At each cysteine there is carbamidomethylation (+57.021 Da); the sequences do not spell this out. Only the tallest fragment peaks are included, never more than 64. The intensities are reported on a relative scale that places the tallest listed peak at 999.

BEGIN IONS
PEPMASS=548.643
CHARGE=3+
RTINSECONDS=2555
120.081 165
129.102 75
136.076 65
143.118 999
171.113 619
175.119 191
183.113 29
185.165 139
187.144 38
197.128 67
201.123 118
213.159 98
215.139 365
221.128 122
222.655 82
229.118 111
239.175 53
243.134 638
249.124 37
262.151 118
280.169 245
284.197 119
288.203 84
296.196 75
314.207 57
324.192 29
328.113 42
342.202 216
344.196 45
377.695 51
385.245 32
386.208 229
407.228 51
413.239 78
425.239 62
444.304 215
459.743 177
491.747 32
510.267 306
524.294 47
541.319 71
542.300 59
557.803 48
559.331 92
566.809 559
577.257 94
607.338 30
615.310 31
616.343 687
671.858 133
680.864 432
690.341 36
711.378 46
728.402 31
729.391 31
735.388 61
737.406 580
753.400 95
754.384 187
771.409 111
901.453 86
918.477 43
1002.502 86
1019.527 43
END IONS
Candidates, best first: {"AVLEVLTFPDDRLR": "99%"}
Modified residues: none
Calculated monoisotopic mass: 1642.9043 Da
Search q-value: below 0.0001
From protein: Peptide deformylase (def, B6EP21)
Species: Aliivibrio salmonicida
Neutral mass: 1642.907 Da
Explained peaks: Imm-F = 120.081, a(2) = 143.118, b(2) = 171.113, y(1) = 175.119, int(VL-CO) = 185.165, int(LT-CO) = 187.144, int(LT-H2O) = 197.128, int(EV-CO) = 201.123, int(VL) = 213.159, int(LT) = 215.139, int(TF-CO) = 221.128, y(3)(2+) = 222.655, int(EV) = 229.118, int(LE) = 243.134, int(TF) = 249.124, y(4)(2+) = 280.169, b(3) = 284.197, y(2) = 288.203, int(VLT-H2O) = 296.196, int(VLT) = 314.207, int(VLE-H2O) = 324.192, int(PDD) = 328.113, int(VLE) = 342.202, y(6)-NH3(2+) = 377.695, a(4) = 385.245, y(6)(2+) = 386.208, b(4) = 413.239, y(3) = 444.304, y(7)(2+) = 459.743, y(8)(2+) = 510.267, y(4)-H2O = 541.319, y(4)-NH3 = 542.300, y(9)-H2O(2+) = 557.803, y(4) = 559.331, y(9)(2+) = 566.809, y(10)-H2O(2+) = 607.338, y(10)(2+) = 616.343, y(11)-H2O(2+) = 671.858, y(11)(2+) = 680.864, y(12)-H2O(2+) = 728.402, y(12)(2+) = 737.406, y(6)-H2O = 753.400, y(6)-NH3 = 754.384, y(6) = 771.409, y(7)-NH3 = 901.453, y(7) = 918.477, y(8)-NH3 = 1002.502, y(8) = 1019.527

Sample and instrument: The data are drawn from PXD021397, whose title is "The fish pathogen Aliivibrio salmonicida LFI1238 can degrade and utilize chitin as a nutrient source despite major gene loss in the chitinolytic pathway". organism=Aliivibrio salmonicida LFI1238. Recorded for this sample: strain: LFI1238; medium: minimal medium with 1% beta-chitin as sole carbon source; time: mid-exponential phase. The proteins were cleaved with trypsin. Instrument: Q Exactive, HCD.